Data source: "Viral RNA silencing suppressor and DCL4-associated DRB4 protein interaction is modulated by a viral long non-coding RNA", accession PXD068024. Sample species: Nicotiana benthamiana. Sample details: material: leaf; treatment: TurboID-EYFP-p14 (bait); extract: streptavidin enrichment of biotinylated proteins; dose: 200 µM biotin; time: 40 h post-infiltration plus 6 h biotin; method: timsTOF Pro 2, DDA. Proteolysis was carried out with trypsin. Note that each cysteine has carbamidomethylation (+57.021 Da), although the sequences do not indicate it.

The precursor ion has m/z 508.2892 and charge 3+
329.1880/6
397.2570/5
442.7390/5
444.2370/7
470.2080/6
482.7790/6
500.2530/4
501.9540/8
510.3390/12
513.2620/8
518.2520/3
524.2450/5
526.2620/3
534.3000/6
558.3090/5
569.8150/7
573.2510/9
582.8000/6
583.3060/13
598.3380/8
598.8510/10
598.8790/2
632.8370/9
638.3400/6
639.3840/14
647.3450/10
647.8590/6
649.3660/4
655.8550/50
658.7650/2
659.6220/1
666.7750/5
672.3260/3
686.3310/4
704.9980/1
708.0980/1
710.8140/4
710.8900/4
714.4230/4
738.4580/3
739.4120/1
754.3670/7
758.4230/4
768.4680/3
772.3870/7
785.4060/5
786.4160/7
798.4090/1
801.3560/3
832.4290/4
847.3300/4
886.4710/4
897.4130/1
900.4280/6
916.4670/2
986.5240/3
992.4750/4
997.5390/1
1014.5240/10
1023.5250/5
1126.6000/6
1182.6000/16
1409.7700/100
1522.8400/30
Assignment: LVDSRDVVELHLK [99%]
Modified residues: none
Chemical formula: C67H115N19O21
Calculated mass: 1521.8515 Da
Mass error: -3.8 ppm
Intensity explained: 43%
Bond coverage: 7 of 12
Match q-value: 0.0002
Residues whose order the peaks leave open: S4-V7, H11-K13
Assigned peaks: 1409.77 is y(12) | 655.86 is y(11)^2 | 639.38 is y(5) | 510.34 is y(4) | 647.35 is y(11)-NH3^2 | 598.34 is y(10)^2 | 1126.60 is b(10) | 442.74 is b(8)^2 | 785.41 is b(7) | 397.26 is y(3) | 738.46 is y(6)